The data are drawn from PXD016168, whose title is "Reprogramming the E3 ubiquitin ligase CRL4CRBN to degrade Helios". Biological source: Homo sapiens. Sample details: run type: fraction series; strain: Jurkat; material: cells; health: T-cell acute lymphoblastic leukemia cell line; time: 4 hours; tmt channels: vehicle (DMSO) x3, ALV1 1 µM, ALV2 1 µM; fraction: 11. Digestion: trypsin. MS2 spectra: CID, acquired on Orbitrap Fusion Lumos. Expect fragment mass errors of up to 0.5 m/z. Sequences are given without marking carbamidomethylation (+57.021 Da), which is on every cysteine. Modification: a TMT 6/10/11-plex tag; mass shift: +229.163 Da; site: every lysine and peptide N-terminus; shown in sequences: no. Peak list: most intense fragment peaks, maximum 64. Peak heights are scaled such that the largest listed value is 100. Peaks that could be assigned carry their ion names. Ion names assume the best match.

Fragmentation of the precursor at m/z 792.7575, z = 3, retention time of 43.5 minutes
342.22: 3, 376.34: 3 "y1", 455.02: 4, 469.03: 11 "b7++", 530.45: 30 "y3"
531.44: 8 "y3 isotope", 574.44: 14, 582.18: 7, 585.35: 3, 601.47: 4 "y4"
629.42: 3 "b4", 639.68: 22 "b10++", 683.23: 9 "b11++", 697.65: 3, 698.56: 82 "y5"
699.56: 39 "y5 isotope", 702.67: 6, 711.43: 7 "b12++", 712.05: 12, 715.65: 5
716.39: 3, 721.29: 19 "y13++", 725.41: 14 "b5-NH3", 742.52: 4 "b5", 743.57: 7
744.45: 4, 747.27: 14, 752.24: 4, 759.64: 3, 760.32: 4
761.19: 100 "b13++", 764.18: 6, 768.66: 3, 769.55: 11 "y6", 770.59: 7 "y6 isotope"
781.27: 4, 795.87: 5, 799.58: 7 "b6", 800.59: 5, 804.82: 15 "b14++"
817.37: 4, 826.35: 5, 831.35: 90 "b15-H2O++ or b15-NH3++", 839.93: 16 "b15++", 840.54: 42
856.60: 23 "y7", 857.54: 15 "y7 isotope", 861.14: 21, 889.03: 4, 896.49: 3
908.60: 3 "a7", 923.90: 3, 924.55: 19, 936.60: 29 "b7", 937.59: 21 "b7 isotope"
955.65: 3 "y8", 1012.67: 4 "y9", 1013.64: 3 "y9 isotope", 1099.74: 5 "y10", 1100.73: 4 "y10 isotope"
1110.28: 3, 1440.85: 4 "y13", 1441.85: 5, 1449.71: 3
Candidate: STPNLGHPEDSGVSAPAPGK
Match probability: 99%
Modifications: only the fixed ones
Elemental formula: C97[13C]8H168N26[15N]2O34
Monoisotopic mass: 2375.2487 Da
Mass error: +0.8 ppm
Bonds covered: 13 of 19
Taxon: Homo sapiens
Cleavage: one end was not made by the enzyme
Order not shown by the fragments: S1-N4, P8-D10, P18-G19